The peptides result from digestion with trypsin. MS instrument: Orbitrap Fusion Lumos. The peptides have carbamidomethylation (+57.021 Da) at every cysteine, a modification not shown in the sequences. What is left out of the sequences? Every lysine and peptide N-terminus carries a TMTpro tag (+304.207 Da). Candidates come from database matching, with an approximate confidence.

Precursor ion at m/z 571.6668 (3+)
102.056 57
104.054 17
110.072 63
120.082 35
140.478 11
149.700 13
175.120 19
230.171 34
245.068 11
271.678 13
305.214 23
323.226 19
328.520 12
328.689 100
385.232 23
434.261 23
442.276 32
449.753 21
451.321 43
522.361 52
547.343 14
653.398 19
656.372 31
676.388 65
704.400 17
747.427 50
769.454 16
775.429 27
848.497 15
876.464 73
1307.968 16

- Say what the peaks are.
  451.321 y1+ +K; 522.361 y2+ +A; 653.398 y3+ +M; 434.261 b1+ +E; 547.343 b2+ +L; 676.388 b3+ +E; 747.427 b4+ +A; 876.464 b5+ +E; 102.056 immonium E; 104.054 immonium M; 305.214 whole tag

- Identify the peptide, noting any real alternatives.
  ELEAELAMAK
P(correct): 0.99
Other contenders: none found

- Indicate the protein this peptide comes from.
  Kazrin (Kazn, Q69ZS8), residues 240 to 249.

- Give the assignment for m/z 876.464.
  m/z 876.464 is assigned as b5+, that is, the first 5 residues (ELEAE), charge 1+.